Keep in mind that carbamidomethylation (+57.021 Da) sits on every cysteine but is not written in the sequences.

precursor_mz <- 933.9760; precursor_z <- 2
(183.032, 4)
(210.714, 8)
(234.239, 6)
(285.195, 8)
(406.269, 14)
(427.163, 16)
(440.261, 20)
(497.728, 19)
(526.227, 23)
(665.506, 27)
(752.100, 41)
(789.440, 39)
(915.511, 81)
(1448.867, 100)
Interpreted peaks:
440.261  y(4)+
915.511  y(8)+
427.163  b(3)+
526.227  b(4)+
Proposed sequence: [Gln->pyro-Glu]-QEWVESPLPQHLPAPR
Match probability: 0.90
Modified residues: cyclisation to pyroglutamate on the N-terminus
Monoisotopic mass: 1865.9424 Da
Precursor error: -2.7 ppm
Matched intensity: 34%
Backbone bonds with an ion: 4 of 15
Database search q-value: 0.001
From protein: Importin N-terminal domain-containing protein (CHLRE_02g084650v5, A0A2K3E0S6)
Position in protein: 399-414
Species: Chlamydomonas reinhardtii

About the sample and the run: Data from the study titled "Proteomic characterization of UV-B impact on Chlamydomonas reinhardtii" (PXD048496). The biological source of the sample is Chlamydomonas reinhardtii. Recorded for this sample: material: cells, membrane-enriched pellet; treatment: UV-B; time: 16 h; medium: High Salt Medium. The protein sample was treated with trypsin for digestion. Acquisition instrument: Q Exactive HF.